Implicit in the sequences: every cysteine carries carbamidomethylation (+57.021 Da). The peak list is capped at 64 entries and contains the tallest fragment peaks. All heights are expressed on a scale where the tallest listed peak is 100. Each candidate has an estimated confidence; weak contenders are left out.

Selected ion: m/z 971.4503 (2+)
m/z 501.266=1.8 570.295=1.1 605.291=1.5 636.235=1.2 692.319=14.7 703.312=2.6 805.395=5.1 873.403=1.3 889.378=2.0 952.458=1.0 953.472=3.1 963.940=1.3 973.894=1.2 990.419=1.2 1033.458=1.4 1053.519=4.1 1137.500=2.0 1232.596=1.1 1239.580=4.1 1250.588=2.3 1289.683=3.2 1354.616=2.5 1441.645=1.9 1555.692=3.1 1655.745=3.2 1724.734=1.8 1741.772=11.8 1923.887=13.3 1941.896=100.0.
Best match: SISVNSDGETFISSDDLR
Probability correct: 0.99
Mass error: -5.3 ppm
Intensity explained: 85%
From protein: Protein phosphatase PP2A regulatory subunit B (PDIGIT_LOCUS4579, A0A9W4XK77)
Protein's organism: Periconia digitata
Neutral mass: 1940.886 Da
Order taken from the database: S1-I2, S3-V4, G8-E9, S14-R18
Peak labels:
b5	501.266
b6-H2O	570.295
y5	605.291
y6	692.319
b7	703.312
y7	805.395
b9	889.378
y8	952.458
b10	990.419
y9	1053.519
b11	1137.500
b12-H2O	1232.596
y11	1239.580
b12	1250.588
y12	1354.616
y13	1441.645
y14	1555.692
y16-NH3	1724.734
y16	1741.772
parent	1941.896

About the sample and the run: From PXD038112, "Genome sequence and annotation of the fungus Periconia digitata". Material from Periconia digitata was analysed. Sample details: strain: Y3 (CNCM I-4278); material: mycelium. The protein sample was treated with trypsin for digestion. Instrument = timsTOF Pro.